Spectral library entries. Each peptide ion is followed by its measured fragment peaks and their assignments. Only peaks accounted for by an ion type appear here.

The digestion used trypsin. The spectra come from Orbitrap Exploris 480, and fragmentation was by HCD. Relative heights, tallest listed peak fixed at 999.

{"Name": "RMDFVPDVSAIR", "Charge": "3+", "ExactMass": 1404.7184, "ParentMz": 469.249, "ms2": [[120.081, 999, "Imm-F"], [175.119, 305, "y1"], [379.215, 645, "y7(2+)"], [403.176, 425, "b3"], [446.274, 411, "y4"], [545.342, 348, "y5"], [550.244, 925, "b4"], [621.316, 284, "a5"], [649.314, 571, "b5"], [660.369, 436, "y6"], [757.421, 773, "y7"], [861.389, 140, "b7"]]}
Estimated probability: 0.99

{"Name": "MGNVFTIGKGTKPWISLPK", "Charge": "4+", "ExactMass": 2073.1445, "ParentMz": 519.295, "ms2": [[104.053, 999, "Imm-M"], [120.081, 310, "Imm-F"], [129.103, 342, "y1-18"], [147.113, 89, "y1"], [172.072, 333, "internal GN"], [186.124, 186, "internal GK"], [189.070, 122, "b2"], [226.154, 69, "y2-18"], [243.145, 62, "internal GKG"], [244.166, 335, "y2"], [271.140, 132, "internal GNV"], [303.113, 77, "b3"], [420.753, 136, "y7(2+)"], [558.334, 126, "y15(3+)"], [558.668, 144, "y15(3+) isotope"], [563.836, 62, "y10(2+)"], [627.887, 59, "y11(2+)"], [629.374, 60, "y17(3+)"], [648.376, 246, "y18(3+)"], [656.396, 210, "y12(2+)"], [712.937, 145, "y13(2+)"], [763.461, 269, "y14(2+)"], [836.995, 413, "y15(2+)"], [840.501, 164, "y7"], [886.533, 77, "y16(2+)"]]}
Estimated probability: 0.99